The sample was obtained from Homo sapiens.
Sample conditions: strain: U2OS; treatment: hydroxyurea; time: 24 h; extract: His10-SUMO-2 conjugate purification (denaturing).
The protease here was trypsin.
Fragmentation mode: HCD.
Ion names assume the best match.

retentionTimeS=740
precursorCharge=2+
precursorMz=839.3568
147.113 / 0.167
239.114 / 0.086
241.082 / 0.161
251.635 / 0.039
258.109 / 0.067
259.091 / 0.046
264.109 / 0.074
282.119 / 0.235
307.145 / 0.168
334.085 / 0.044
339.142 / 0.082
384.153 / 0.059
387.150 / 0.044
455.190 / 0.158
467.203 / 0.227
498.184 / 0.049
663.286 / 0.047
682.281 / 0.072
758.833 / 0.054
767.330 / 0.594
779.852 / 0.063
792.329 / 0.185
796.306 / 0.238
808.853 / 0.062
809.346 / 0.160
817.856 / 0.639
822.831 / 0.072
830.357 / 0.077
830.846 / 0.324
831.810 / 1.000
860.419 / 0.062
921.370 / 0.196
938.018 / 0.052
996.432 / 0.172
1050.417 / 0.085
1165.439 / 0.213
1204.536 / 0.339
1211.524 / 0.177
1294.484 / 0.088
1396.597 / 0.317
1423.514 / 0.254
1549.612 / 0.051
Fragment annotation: 147.11 y1 +K, 307.15 y2 +C[Carbamidomethyl], 796.31 y6, 1211.52 y10, 1396.60 y12 +GQ, 767.33 y13^2+ +H, 282.12 b2 +[Carbamyl]-TH, 339.14 b3 +G, 467.20 b4 +Q, 682.28 b6 +SQ, 996.43 b9 +SIN, 264.11 b2-H2O, 830.36 precursor-H2O^2+, 830.85 precursor-NH3^2+
Best candidate: [Carbamyl]-THGQSQSINC[Carbamidomethyl]NTC[Carbamidomethyl]K
Confidence in the match: 99%
Modified residues: carbamylation on the N-terminus, carbamidomethylation on C10 and carbamidomethylation on C13
Share of listed intensity explained: 40%
Backbone bonds with an ion: 9 of 13
Protein match: Vascular endothelial zinc finger 1 (VEZF1, Q14119)
Protein's organism: Homo sapiens
Order taken from the database: S5-Q6, S7-I8, C10-T12